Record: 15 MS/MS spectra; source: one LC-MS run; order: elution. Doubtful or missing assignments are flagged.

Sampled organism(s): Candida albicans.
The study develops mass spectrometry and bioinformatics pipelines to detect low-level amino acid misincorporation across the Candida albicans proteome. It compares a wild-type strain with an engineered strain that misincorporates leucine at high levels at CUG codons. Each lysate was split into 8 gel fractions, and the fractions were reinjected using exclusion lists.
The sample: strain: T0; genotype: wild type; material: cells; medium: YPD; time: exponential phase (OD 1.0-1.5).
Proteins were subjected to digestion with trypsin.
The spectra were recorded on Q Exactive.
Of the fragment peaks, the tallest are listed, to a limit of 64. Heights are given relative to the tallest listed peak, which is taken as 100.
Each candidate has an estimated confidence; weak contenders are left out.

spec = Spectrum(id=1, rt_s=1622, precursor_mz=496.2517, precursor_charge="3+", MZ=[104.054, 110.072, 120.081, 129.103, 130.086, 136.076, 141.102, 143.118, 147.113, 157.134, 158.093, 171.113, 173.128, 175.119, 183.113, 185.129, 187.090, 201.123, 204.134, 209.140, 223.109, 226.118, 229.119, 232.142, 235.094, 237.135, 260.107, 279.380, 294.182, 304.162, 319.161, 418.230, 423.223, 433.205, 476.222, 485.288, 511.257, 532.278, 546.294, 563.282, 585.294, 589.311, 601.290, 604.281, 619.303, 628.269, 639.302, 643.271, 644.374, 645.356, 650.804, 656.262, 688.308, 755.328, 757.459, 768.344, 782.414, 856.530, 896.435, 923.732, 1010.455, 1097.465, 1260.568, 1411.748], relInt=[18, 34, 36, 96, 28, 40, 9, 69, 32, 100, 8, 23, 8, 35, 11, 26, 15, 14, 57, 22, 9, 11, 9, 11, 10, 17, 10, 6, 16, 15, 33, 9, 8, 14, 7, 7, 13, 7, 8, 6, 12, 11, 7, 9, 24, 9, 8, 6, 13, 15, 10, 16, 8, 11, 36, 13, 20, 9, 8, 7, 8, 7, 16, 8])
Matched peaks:
147.113 y1 +K
204.134 y2 +G
319.161 y3 +D
418.230 y4 +V
546.294 y5 +Q
645.356 y6 +V
782.414 y7 +H
585.294 y10 2+ +MQQ
185.129 b2 +AI
129.103 y1-H2O
130.086 y1-NH3
511.257 y9-NH3 2+
157.134 a2
104.054 M immonium
110.072 H immonium
Putative peptide: AIMMQQHVQVDGK at M+2, very high, 99%

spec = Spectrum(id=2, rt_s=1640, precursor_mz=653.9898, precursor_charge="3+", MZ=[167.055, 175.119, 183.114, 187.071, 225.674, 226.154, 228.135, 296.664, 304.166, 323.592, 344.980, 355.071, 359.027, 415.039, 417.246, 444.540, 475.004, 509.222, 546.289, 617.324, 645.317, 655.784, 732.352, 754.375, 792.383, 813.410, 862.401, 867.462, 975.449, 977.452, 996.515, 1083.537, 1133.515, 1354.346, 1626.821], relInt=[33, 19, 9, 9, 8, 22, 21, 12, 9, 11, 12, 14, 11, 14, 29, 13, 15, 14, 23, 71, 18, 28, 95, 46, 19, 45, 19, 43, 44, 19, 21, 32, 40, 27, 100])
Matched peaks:
175.119 y1 +R
417.246 y3 +LE
546.289 y4 +E
617.324 y5 +A
732.352 y6 +D
1133.515 y10
813.410 y15 2+
Putative peptide: VSM(ox)PPKAVSANEDAELER at M+1, very high, 99%

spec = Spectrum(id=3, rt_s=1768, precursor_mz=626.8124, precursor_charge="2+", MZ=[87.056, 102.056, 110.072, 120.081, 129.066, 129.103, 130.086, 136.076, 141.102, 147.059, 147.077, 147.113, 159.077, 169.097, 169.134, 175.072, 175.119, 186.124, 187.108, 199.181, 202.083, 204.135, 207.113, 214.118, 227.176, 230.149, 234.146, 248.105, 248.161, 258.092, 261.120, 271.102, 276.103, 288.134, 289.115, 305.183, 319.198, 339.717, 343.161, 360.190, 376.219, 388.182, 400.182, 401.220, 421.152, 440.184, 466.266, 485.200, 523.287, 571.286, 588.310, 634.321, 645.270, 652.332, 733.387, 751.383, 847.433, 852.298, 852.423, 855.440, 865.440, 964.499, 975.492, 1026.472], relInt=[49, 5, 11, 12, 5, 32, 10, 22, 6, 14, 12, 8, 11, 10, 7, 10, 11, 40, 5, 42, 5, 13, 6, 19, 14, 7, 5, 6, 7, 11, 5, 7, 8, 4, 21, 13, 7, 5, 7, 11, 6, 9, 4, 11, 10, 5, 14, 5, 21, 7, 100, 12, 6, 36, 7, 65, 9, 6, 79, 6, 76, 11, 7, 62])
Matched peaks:
147.113 y1 +K
248.161 y2 +T
319.198 y3 +A
466.266 y4 +F
652.332 y5 +E(cam)
865.440 y7 +NV
964.499 y8 +V
175.072 b2 +SS
289.115 b3 +N
388.182 b4 +V
129.103 y1-H2O
130.086 y1-NH3
230.149 y2-H2O
634.321 y5-H2O
733.387 y6-H2O
847.433 y7-H2O
271.102 b3-H2O
485.200 b5-NH3
147.077 a2
261.120 a3
360.190 a4
400.182 internal-NVE(cam)
87.056 N immonium
120.081 F immonium
Putative peptide: SSNVNVE(cam)FATK, low, 60%; else SSNVNVEFATK(cam), very low, 10%
Positional isomers that this scan does not fully resolve.

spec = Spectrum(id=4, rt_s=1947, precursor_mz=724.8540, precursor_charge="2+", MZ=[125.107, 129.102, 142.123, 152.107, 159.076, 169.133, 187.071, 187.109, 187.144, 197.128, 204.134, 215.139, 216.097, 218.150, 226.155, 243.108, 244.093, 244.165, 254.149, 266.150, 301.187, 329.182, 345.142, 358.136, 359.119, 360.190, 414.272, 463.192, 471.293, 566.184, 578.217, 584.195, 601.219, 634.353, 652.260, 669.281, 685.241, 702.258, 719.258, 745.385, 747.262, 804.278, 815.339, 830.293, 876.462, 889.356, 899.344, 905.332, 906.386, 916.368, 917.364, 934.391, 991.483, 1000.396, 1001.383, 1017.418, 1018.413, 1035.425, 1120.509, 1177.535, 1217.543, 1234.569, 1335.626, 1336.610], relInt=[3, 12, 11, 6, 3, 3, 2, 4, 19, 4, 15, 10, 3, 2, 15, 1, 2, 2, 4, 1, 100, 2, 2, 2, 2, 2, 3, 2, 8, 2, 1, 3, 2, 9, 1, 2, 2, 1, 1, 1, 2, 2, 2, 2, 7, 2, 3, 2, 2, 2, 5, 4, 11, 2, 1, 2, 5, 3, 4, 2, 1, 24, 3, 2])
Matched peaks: no assignments
Putative peptide: no confident match

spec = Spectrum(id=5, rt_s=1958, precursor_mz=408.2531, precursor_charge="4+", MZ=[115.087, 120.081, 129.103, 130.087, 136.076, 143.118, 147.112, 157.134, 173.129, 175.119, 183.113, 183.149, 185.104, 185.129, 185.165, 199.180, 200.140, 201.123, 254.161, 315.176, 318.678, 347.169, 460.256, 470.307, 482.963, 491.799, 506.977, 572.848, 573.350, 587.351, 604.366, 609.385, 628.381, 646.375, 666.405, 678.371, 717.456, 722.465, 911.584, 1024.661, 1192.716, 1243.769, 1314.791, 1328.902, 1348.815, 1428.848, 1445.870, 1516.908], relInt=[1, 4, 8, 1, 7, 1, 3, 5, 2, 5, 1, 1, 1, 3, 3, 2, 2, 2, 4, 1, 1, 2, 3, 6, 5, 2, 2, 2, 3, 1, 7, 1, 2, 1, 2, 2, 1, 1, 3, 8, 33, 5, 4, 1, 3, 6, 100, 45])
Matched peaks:
175.119 y1 +R
470.307 y4 +PVV
491.799 y8 2+
1192.716 y10 +PI
1348.815 y11 +R
1445.870 y12 +P
1516.908 y13 +A
185.129 b2 +IA
609.385 y5-NH3
722.465 y6-NH3
666.405 y11-NH3 2+
1428.848 y12-NH3
157.134 a2
254.161 internal-PR
Putative peptide: IAPRPID(cam)ALRPVVR, moderate, 70%

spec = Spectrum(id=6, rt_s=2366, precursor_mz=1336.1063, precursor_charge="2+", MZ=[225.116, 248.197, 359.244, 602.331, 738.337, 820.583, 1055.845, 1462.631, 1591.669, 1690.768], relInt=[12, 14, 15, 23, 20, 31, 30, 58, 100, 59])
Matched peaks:
359.244 y3 +IAR
602.331 y5 +QD
1690.768 y15
738.337 b6
Putative peptide: TYKEESELVEGEENTQSDQDIAR at M+1, high, 90%

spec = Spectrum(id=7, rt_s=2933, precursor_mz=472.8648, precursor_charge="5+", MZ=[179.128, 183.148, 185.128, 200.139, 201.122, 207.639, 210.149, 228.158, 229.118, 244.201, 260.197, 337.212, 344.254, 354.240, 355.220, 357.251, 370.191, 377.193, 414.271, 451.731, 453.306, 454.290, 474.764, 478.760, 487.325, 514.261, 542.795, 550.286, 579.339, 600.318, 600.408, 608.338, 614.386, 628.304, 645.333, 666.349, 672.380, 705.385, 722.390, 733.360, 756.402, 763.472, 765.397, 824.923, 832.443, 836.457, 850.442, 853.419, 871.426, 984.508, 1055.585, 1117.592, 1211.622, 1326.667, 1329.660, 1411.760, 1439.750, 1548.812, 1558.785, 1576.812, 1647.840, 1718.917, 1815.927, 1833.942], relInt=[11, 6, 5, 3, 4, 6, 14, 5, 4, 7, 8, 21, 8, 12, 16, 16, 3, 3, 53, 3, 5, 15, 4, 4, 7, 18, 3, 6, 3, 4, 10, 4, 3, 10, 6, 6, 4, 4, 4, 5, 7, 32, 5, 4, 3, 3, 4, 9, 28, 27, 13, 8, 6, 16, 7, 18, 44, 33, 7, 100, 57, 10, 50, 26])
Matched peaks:
260.197 y2 +LK
357.251 y3 +P
179.128 y3 2+
414.271 y4 +G
207.639 y4 2+
614.386 y6 +SI
514.261 b4
628.304 b5 +N
756.402 b6 +K
871.426 b7 +D
984.508 b8 +L
1326.667 b11 +VEN
1439.750 b12 +I
1576.812 b13 +H
1647.840 b14 +A
1833.942 b16 +VS
370.191 b6-NH3 2+
853.419 b7-H2O
1558.785 b13-H2O
1815.927 b16-H2O
1411.760 a12
1548.812 a13
201.122 internal-SI
229.118 internal-DL
Putative peptide: LREN(deam)NKDLVENIHAVSIGPLK, high, 90%

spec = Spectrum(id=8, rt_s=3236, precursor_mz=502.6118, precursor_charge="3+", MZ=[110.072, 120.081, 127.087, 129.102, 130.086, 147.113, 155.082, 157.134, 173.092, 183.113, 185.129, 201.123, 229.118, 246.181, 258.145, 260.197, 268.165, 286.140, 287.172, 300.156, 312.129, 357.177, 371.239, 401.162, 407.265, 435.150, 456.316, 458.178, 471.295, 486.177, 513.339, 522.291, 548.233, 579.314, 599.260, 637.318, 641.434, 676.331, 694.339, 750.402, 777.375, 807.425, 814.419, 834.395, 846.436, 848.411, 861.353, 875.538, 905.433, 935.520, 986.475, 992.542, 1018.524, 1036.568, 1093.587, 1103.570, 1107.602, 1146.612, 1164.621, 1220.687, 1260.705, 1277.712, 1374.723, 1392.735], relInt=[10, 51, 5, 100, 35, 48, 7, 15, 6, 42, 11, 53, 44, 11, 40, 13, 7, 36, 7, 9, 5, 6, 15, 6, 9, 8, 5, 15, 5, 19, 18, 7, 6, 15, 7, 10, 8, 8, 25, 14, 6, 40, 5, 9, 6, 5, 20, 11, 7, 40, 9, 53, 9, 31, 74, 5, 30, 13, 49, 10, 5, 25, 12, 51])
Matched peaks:
147.113 y1 +K
260.197 y2 +I
407.265 y3 +F
579.314 y4 +D(cam)
694.339 y5 +D
807.425 y6 +I
935.520 y7 +K
992.542 y8 +G
1093.587 y9 +T
1164.621 y10 +A
1277.712 y11 +L
1392.735 y12 +D
229.118 b2 +ID
129.102 y1-H2O
130.086 y1-NH3
676.331 y5-H2O
1146.612 y10-H2O
1374.723 y12-H2O
201.123 a2
155.082 internal-AT-H2O
157.134 internal-LA-CO
173.092 internal-AT
185.129 internal-LA
287.172 internal-TGK
300.156 internal-DLA
435.150 internal-DD(cam)F
548.233 internal-IDD(cam)F
120.081 F immonium
Putative peptide: IDLATGKIDD(cam)FIK, moderate, 65%; else IDLATGKID(cam)DFIK, very low, 10%
Positional isomers that this scan does not fully resolve.

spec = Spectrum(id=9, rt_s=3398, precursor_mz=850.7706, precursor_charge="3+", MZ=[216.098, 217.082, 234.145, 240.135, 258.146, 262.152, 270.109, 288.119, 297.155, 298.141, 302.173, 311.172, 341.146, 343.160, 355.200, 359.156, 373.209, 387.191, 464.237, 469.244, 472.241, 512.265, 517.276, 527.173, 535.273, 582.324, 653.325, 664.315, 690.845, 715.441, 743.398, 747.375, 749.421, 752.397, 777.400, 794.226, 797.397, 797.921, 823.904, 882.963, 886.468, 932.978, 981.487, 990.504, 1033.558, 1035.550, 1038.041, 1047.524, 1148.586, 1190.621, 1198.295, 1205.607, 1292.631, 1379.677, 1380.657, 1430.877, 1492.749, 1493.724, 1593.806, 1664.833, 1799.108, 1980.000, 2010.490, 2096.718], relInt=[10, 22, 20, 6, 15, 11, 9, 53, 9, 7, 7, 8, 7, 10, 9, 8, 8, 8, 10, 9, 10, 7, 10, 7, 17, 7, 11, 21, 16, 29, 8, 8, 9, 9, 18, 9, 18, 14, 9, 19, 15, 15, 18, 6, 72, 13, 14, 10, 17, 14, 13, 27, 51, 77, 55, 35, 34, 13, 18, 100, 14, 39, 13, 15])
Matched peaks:
234.145 y2 +SK
464.237 y4 +TE
535.273 y5 +A
664.315 y6 +E
777.400 y7 +I
1033.558 y10 +GAK
517.276 y10 2+
1148.586 y11 +N(deam)
1205.607 y12 +G
1292.631 y13 +S
1379.677 y14 +S
1492.749 y15 +L
1593.806 y16 +T
797.397 y16 2+
1664.833 y17 +A
932.978 y19 2+ +TV
258.146 b3 +AVS
387.191 b4 +E
823.904 y17-H2O 2+
981.487 y20-NH3 2+
1038.041 y21-NH3 2+
240.135 b3-H2O
216.098 internal-NT
217.082 internal-SE
270.109 internal-SEA-H2O
288.119 internal-SEA
302.173 internal-TLS
373.209 internal-TVAT
Putative peptide: AVSEALNTVATLSSGN(deam)GAKIEATESK at M+1, high, 90%

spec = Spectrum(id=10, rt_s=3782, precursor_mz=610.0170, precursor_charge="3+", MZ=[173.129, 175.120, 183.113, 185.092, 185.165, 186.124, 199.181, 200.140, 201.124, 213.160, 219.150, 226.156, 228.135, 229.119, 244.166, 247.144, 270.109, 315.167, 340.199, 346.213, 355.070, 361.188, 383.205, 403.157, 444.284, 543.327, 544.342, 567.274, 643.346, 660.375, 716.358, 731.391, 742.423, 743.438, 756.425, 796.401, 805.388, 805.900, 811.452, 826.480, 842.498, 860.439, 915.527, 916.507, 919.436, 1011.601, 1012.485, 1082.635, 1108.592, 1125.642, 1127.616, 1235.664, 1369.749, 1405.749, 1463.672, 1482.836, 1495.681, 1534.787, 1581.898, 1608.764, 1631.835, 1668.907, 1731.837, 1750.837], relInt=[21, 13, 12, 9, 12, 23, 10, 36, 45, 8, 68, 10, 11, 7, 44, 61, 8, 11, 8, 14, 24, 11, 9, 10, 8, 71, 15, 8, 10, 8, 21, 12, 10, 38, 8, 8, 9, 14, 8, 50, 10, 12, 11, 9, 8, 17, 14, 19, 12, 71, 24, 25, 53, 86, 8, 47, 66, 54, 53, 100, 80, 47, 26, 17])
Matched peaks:
244.166 y2 +PK
444.284 y4 +SL
826.480 y7 +PWV
1011.601 y9 +GK
1082.635 y10 +A
1369.749 y13 +GTE
1482.836 y14 +I
1581.898 y15 +V
247.144 b2 +VF
346.213 b3 +V
643.346 b12 2+
226.156 y2-H2O
219.150 a2
Putative peptide: VFVIGTEAGKPWVSLPK, very high, 99%

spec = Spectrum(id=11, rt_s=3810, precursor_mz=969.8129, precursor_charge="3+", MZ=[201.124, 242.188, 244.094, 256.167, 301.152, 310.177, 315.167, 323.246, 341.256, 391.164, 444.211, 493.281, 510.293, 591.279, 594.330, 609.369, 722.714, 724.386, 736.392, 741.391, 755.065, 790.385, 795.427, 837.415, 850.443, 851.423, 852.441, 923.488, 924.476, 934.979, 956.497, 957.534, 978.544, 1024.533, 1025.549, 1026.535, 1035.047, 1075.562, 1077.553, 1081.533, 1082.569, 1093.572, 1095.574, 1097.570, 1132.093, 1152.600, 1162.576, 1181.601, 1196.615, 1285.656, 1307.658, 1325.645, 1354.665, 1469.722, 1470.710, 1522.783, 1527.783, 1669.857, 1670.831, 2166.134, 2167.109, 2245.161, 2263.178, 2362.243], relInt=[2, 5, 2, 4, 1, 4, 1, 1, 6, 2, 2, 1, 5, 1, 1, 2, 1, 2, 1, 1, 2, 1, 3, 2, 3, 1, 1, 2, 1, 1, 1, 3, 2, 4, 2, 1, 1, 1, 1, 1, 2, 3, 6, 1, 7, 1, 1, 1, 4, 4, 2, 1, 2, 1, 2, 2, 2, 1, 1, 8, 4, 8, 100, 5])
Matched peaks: no assignments
Putative peptide: none found

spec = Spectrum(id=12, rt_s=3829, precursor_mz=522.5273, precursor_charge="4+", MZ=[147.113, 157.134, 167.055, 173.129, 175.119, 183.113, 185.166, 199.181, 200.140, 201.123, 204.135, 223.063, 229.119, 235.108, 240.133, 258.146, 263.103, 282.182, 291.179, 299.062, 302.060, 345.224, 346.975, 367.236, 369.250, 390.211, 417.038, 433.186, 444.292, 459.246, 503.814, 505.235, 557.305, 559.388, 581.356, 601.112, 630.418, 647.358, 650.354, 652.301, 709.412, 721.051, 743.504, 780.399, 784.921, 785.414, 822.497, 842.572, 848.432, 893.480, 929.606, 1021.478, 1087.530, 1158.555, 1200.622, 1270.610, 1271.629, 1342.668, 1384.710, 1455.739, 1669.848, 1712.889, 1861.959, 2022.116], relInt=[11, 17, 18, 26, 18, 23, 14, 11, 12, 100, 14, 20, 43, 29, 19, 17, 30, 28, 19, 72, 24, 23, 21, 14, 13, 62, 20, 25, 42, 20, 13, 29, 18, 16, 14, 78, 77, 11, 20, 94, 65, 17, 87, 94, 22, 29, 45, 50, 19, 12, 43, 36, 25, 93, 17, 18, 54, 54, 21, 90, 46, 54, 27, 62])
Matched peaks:
175.119 y1 +R
345.224 y3 +LG
444.292 y4 +V
581.356 y5 +H
291.179 y5 2+
709.412 y7 +GA
822.497 y8 +L
503.814 y10 2+ +AL
Putative peptide: M(ox)GFNERETVALLGAHVLGR at M+1, high, 90%

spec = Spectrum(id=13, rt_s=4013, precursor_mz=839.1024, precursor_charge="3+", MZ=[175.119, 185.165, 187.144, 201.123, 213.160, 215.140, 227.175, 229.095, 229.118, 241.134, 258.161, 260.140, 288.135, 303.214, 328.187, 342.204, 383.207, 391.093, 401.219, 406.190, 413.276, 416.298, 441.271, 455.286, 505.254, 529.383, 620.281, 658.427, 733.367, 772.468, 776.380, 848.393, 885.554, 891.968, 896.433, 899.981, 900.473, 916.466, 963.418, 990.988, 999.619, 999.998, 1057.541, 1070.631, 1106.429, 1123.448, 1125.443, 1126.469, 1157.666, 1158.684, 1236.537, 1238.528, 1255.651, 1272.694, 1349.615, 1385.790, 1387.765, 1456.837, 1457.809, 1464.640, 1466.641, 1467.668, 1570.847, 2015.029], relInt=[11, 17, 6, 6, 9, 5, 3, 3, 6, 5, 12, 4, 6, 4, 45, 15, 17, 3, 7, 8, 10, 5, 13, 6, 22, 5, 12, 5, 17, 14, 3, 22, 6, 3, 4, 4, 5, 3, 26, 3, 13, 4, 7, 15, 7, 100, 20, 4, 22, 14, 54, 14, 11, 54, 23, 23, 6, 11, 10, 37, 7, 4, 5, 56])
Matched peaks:
175.119 y1 +R
303.214 y2 +K
416.298 y3 +I
529.383 y4 +I
658.427 y5 +E
772.468 y6 +N
885.554 y7 +L
1070.631 y9 +AN
1157.666 y10 +S
1272.694 y11 +D
1385.790 y12 +L
1570.847 y14 +NA
899.981 y16 2+ +NN
2015.029 y18 +SE
1057.541 y19 2+ +V
215.140 b2 +LT
401.219 b3 +W
383.207 b3-H2O
187.144 a2
Putative peptide: LTWVSENNNALDSANLNEIIKR at M+1, very high, 99%

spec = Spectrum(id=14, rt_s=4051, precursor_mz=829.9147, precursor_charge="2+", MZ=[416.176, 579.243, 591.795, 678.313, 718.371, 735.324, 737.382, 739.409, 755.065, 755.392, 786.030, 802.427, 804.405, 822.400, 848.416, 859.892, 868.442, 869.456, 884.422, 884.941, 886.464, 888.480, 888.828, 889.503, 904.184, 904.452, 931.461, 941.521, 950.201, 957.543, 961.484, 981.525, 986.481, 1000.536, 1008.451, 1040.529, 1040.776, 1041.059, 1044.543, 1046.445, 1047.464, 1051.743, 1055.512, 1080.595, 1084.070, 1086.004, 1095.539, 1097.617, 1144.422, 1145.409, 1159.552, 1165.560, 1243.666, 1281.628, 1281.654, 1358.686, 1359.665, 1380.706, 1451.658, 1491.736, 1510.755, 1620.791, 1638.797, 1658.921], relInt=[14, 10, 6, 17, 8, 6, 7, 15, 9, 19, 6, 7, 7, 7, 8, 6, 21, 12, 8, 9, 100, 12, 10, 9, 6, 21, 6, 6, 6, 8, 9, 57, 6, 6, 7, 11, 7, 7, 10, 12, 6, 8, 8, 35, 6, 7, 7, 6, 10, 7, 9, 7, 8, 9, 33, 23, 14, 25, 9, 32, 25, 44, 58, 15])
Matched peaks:
739.409 y7
868.442 y8 +E
981.525 y9 +I
1080.595 y10 +V
1243.666 y11 +Y
1358.686 y12 +D
416.176 b4
579.243 b5 +Y
678.313 b6 +V
Putative peptide: (cam)-SGVDYVIESTGVFTK, moderate, 65%

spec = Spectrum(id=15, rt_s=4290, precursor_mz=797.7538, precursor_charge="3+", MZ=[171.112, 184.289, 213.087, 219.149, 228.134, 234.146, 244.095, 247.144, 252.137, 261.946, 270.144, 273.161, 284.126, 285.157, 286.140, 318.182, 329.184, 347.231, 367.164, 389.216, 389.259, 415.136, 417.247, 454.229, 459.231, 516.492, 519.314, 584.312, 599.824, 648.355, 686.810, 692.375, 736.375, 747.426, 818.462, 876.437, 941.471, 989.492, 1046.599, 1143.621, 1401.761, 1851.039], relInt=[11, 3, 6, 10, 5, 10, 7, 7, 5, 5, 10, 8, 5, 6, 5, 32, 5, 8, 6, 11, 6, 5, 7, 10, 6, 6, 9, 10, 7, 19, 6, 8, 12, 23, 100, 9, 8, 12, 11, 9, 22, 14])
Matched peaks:
234.146 y2 +SK
347.231 y3 +I
519.314 y5 +TA
648.355 y6 +E
747.426 y7 +V
818.462 y8 +A
1401.761 y14
171.112 b2 +VA
318.182 b3 +F
417.247 b4 +V
989.492 b10
692.375 y14-H2O 2+
213.087 internal-DP
219.149 internal-FV-CO
228.134 internal-NI
244.095 internal-AGD
247.144 internal-FV
252.137 internal-PAT-H2O
270.144 internal-PAT
284.126 internal-DPA
286.140 internal-GDI
389.216 internal-AFVA
Putative peptide: VAFVAGDITDPATSNIAVETAISK at M+1, high, 90%